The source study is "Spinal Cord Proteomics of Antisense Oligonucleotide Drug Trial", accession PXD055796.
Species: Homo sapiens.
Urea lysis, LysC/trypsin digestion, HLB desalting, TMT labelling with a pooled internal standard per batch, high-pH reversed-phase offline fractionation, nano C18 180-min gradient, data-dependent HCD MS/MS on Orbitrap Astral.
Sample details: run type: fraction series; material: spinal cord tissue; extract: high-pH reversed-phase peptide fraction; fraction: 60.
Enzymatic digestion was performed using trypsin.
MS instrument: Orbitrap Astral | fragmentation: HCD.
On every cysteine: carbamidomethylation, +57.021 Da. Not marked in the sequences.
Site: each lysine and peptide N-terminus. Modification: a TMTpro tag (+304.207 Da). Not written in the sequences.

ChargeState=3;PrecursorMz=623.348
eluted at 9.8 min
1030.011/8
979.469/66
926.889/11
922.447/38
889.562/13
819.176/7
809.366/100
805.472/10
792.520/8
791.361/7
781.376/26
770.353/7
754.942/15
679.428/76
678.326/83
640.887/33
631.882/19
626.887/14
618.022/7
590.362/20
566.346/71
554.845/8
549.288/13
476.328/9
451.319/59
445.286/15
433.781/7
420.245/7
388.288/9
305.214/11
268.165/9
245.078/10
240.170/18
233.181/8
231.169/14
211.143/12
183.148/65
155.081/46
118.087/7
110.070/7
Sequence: DEEMIGPIIDK (very strong)
Modified residues: only the fixed ones
Explained intensity: 74%
Backbone bonds with an ion: 10 of 10
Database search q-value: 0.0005
Taxon: Homo sapiens
Measured neutral mass: 1867.022 Da
Fragment annotation: 451.319 [y1], 566.346 [y2], 679.428 [y3], 792.520 [y4], 889.562 [y5], 445.286 [y5²⁺], 420.245 [b1], 549.288 [b2], 678.326 [b3], 809.366 [b4], 922.447 [b5], 979.469 [b6], 791.361 [b4-H2O], 781.376 [a4], 155.081 [internal GP], 183.148 [internal PI-CO], 211.143 [internal PI], 268.165 [internal IGP], 305.214 [whole tag]